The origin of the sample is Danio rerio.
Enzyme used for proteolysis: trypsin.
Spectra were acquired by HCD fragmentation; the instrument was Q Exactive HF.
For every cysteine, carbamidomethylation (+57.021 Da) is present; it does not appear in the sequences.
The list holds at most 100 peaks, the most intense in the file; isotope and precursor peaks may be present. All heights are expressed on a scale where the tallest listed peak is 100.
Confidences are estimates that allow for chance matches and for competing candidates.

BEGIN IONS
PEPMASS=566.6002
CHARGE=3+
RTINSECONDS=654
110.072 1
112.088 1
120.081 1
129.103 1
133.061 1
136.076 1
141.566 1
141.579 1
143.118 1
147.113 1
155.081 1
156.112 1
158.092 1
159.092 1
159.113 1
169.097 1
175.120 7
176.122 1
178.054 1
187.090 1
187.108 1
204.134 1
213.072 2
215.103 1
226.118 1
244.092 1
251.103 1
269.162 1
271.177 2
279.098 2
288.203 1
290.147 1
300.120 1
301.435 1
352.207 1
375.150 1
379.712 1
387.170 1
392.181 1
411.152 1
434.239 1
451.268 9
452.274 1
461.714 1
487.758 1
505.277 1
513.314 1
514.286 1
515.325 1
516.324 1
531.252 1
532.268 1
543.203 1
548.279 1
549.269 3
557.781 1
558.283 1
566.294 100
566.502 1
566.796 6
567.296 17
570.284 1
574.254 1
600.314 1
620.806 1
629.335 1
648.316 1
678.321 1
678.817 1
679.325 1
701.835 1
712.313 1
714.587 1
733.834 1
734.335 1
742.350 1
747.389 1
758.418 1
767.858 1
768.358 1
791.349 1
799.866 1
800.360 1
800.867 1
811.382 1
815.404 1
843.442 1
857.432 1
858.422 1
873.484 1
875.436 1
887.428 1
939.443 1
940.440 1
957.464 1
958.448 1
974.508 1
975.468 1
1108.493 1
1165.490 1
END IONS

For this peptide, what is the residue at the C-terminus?
R, that is, arginine.

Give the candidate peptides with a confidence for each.
VDQDTTVQVDM[Oxidation]M[Oxidation]KR (99%)

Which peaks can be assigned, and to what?
- y1+, 175.12
- a2+, 187.11
- y7+, 939.44
- y11++, 678.32
- b2+, 215.10
- y1-NH3+, 158.09
- y12-NH3++, 733.83
- y13++, 799.87
- y13++ iso1, 800.36
- y5+, 712.31
- y10++, 620.81
- y9++, 570.28
- y12++, 742.35
- y13-NH3++, 791.35
- y6-CH4SO+, 747.39
- y7+ iso1, 940.44
- y13++ iso2, 800.87
- y11++ iso1, 678.82
- y6+, 811.38
- y8-CH4SO+, 974.51
- y12-NH3++ iso1, 734.34
- y1+ iso1, 176.12
- y5-CH4SO+, 648.32
- imm(R-NH3), 112.09
- y11++ iso2, 679.33
- y7-NH3++, 461.71

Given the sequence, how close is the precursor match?
Referenced to the computed m/z of 566.5993, the error is +1.6 ppm.

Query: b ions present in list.
b2.